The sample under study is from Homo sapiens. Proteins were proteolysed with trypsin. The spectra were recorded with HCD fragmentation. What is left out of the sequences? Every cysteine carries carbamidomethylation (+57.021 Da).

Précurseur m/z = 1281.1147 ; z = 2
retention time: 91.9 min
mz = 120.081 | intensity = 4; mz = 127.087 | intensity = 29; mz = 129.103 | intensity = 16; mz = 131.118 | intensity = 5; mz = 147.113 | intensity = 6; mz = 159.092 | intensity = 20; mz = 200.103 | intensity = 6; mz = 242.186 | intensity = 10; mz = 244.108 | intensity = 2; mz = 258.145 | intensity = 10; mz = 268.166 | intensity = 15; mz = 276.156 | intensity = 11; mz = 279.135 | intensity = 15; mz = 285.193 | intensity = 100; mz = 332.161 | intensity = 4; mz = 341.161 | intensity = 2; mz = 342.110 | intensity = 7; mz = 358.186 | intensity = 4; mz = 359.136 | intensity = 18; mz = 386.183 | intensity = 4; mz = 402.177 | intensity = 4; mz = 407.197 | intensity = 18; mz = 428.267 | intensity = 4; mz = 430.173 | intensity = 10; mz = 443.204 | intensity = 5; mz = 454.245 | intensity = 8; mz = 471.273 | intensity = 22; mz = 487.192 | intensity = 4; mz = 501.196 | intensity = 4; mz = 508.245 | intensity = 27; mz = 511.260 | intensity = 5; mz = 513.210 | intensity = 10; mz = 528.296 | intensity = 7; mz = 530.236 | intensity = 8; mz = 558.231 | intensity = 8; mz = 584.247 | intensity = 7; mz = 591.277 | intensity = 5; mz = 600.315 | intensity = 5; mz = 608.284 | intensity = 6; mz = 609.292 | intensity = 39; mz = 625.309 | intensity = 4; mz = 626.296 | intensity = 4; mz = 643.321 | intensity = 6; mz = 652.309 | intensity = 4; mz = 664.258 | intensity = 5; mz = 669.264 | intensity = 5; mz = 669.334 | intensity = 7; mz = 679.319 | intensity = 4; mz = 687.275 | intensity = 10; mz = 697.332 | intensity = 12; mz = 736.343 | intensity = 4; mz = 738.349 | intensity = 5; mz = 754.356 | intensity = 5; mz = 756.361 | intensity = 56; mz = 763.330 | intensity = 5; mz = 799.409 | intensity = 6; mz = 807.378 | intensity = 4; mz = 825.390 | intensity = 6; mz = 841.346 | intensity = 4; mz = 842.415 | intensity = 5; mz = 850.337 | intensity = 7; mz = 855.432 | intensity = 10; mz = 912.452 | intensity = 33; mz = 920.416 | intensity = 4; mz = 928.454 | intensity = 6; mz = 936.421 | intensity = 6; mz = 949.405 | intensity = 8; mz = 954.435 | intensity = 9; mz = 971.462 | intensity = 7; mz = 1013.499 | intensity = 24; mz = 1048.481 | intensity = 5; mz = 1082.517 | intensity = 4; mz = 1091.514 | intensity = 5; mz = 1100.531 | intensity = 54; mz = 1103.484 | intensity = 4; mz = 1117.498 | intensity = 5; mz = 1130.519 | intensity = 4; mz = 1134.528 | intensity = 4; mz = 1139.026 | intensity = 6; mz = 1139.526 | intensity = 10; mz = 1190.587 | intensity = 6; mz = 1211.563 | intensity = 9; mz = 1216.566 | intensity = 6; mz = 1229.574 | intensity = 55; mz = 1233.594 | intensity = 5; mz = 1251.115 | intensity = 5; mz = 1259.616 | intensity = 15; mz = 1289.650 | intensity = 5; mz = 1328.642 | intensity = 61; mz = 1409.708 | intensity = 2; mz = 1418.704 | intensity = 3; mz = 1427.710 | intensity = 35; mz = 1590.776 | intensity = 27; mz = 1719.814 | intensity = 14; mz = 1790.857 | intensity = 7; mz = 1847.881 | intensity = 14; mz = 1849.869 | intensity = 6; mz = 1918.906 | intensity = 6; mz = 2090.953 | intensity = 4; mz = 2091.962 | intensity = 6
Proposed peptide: [+43.0058]-IKWGDAGAEYVVESTGVFTTMEK (prob. 85%); or IK[+43.0058]WGDAGAEYVVESTGVFTTMEK (prob. 10%)
Too few site-determining ions to place the modification firmly.
Molecular formula: C114H173N27O38S
Protein: Glyceraldehyde-3-phosphate dehydrogenase (GAPDH, P04406)
Position in protein: 85-107
Protein's organism: Homo sapiens
Observed mass: 2560.215 Da
Annotated peaks under the best match: 285.193 is b2, 1328.642 is y12, 756.361 is y6, 1229.574 is y11, 1100.531 is y10, 609.292 is y5, 1427.710 is y13, 912.452 is y8, 508.245 is y4, 1590.776 is y14, 1013.499 is y9, 471.273 is b3, 159.092 is imm W, 407.197 is y3, 359.136 is int WGD, 129.103 is a1, 268.166 is b2-NH3, 1719.814 is y15, 1847.881 is y17, 697.332 is b6-NH3, 276.156 is y2, 855.432 is y7, 258.145 is y2-H2O, 430.173 is int WGDA, 1139.526 is y21^2+ 13C, 954.435 is b9-NH3, 1211.563 is y11-H2O, 454.245 is b3-NH3, 1790.857 is y16, 528.296 is b4, 971.462 is b9, 643.321 is b5, 825.390 is b15^2+, 1918.906 is y18, 1216.566 is b11-NH3, 200.103 is int AGA, 1139.026 is y21^2+, 147.113 is y1, 2091.962 is y20 13C, 1233.594 is b11, 1117.498 is b10-NH3, 842.415 is b8, 591.277 is y5-H2O, 754.356 is b7-NH3, 738.349 is y6-H2O, 626.296 is b5-NH3, 625.309 is b5-H2O, 1082.517 is y10-H2O, 120.081 is imm F, 1130.519 is y21-NH3^2+, 1134.528 is b10, 2090.953 is y20, 244.108 is int WG, 1409.708 is y13-H2O